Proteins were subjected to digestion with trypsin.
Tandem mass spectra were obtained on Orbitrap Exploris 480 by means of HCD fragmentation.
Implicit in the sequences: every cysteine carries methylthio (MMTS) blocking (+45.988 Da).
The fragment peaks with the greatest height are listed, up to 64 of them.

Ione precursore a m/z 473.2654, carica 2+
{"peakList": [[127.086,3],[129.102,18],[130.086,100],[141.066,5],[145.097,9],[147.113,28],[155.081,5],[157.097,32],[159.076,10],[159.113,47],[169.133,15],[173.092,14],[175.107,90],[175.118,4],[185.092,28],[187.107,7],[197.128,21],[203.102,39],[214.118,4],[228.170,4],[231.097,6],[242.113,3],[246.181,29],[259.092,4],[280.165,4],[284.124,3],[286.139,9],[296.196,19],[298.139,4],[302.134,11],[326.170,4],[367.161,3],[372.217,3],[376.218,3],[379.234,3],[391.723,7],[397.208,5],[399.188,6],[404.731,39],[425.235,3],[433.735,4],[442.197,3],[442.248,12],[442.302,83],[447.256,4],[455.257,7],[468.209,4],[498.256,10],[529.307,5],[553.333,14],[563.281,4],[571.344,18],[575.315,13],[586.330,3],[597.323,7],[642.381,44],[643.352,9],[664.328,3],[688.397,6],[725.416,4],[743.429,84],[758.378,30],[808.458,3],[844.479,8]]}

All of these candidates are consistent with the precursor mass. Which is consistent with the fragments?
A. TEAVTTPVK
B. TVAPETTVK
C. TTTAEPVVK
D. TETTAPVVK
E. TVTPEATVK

Answer C: TTTAEPVVK.

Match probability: 0.99
Fragment matches: y1-H2O 129.10 | y1-NH3 130.09 | int TA-CO 145.10 | y1 147.11 | int TA-H2O 155.08 | int PV-CO 169.13 | int TA 173.09 | a2 175.11 | b2-H2O 185.09 | int PV 197.13 | b2 203.10 | y2-H2O 228.17 | y2 246.18 | b3-H2O 286.14 | int PVV 296.20 | int AEP 298.14 | int EPV 326.17 | y7++ 372.22 | int AEPV 397.21 | int TAEP 399.19 | y4 442.30 | y5-H2O 553.33 | y5 571.34 | y6 642.38 | y7-H2O 725.42 | y7 743.43 | y8 844.48
Likely also present: SVDGGPGVTR (2+, m/z 472.74): y1 175.12 | b2 187.11 | b3 302.13 | y5 529.31 | y6 586.33 | y7 643.35 | y8 758.38